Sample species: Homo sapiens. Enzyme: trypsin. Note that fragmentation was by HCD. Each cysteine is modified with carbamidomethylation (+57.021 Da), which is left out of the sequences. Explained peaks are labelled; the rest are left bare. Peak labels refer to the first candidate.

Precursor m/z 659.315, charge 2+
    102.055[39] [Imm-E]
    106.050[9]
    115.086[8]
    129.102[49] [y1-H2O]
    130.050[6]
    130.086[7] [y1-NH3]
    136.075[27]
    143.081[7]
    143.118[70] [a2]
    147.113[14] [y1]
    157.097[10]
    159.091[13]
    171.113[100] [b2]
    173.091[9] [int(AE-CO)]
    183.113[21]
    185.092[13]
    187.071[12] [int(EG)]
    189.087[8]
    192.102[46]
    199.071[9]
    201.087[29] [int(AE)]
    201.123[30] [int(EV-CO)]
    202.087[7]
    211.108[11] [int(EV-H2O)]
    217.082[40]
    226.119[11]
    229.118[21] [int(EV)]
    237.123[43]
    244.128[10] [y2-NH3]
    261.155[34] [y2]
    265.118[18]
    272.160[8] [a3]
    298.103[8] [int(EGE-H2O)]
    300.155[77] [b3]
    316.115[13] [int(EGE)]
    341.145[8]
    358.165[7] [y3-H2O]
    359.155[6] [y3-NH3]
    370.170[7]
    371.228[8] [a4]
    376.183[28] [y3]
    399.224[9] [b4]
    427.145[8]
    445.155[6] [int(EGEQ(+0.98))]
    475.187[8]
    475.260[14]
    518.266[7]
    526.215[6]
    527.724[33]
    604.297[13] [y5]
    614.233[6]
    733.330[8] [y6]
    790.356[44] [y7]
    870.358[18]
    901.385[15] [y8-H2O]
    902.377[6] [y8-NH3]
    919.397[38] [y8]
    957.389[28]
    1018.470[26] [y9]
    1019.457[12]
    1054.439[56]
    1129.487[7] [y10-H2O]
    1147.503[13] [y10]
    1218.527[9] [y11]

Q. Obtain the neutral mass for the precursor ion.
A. It is 1316.615 Da, since (m/z − 1.00728) × 2 gives that value.

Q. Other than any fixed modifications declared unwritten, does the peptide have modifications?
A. Yes, namely deamidation on Q8.

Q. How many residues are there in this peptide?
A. It has 12 residues.

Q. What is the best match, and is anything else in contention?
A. VAEVEGEQ(+0.98)VDNK
P(correct): 99%

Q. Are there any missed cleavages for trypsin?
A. Count: 0.